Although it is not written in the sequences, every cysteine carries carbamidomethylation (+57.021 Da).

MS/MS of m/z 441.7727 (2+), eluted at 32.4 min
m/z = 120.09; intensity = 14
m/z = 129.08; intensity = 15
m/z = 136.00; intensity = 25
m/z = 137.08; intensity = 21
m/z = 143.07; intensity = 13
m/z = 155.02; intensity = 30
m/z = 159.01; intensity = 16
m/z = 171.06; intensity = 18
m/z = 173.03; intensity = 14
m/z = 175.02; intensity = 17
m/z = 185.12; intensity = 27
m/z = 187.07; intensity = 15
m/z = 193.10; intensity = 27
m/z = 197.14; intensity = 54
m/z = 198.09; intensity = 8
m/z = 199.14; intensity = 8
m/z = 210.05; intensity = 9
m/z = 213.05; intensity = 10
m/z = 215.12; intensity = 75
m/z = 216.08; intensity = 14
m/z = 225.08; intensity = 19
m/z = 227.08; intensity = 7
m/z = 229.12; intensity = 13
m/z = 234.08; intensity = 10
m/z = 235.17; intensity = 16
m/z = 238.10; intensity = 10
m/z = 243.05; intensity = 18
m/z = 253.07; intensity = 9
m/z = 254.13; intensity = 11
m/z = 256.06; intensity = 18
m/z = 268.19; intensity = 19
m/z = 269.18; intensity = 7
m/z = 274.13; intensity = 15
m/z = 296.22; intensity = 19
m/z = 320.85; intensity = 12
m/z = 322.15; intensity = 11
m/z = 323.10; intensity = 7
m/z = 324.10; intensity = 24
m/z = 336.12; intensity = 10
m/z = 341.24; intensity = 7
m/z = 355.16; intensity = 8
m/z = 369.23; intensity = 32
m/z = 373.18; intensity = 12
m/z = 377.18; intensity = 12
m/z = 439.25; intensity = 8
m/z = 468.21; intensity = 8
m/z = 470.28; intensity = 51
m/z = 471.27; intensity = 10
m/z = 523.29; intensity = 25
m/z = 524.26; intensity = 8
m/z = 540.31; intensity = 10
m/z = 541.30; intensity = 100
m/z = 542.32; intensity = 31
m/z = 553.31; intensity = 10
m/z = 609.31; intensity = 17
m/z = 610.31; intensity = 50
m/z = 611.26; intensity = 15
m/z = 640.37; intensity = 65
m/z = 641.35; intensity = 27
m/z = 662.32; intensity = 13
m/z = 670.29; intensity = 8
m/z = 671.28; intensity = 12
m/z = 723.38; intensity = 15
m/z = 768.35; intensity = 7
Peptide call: ELVATTLK(+8) (confidence 99%)
Modified residues: a heavy SILAC label on K8 | Chemical formula: C33[13C]6H71N7[15N]2O13 | Calculated mass: 881.5313 Da | Error: -0.5 ppm | Explained intensity: 44% | Backbone bonds with an ion: 7 of 7 | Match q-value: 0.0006 | Species: Saccharomyces cerevisiae | Precursor neutral mass: 881.531 Da
Fragment ions:
155.02	y1
215.12	a2
225.08	b2-18
243.05	b2
268.19	y2
320.85	y6^2
324.10	b3-18
369.23	y3
377.18	y7^2
470.28	y4
471.27	y4 13C
523.29	y5-18
541.30	y5
542.32	y5 13C
640.37	y6
641.35	y6 13C

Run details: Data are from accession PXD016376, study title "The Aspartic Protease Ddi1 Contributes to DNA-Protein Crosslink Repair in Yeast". Species: Saccharomyces cerevisiae. Recorded for this sample: material: chromatin fraction. Digestion: trypsin. For these measurements the instrument was Orbitrap Fusion and fragmentation was done by HCD. MS2 resolution: low (0.5 m/z tolerance).